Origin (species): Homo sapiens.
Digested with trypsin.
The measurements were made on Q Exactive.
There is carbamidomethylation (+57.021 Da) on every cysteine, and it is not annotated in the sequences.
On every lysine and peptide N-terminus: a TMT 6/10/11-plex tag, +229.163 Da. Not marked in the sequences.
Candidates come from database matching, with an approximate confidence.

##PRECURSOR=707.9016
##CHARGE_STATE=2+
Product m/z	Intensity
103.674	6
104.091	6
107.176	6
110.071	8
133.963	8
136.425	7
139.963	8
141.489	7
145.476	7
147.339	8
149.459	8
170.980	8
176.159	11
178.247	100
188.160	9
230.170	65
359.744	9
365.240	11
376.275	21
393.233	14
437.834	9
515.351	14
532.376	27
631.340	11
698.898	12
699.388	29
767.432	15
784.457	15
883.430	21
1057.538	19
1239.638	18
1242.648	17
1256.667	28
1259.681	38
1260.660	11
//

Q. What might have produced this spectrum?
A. YTHHDRK
Confidence in the match: very likely, 90%
Alternative assignments: none

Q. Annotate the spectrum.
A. y1 = 376.275, y2 = 532.376, y4 = 784.457, b1 = 393.233, b3 = 631.340, b5 = 883.430, y2-NH3 = 515.351, y4-NH3 = 767.432, a1 = 365.240, precursor-H2O(2+) = 698.898, precursor-NH3(2+) = 699.388, H immonium = 110.071, whole tag = 230.170

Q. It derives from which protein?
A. DNA (cytosine-5)-methyltransferase 1 (DNMT1, P26358), residues 1457 to 1463.

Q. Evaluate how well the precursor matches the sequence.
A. Calculated m/z: 707.9014; error: +0.3 ppm.

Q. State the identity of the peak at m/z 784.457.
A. m/z: 784.457 | Ion: y4 | Description: the last 4 residues (HDRK), charge 1+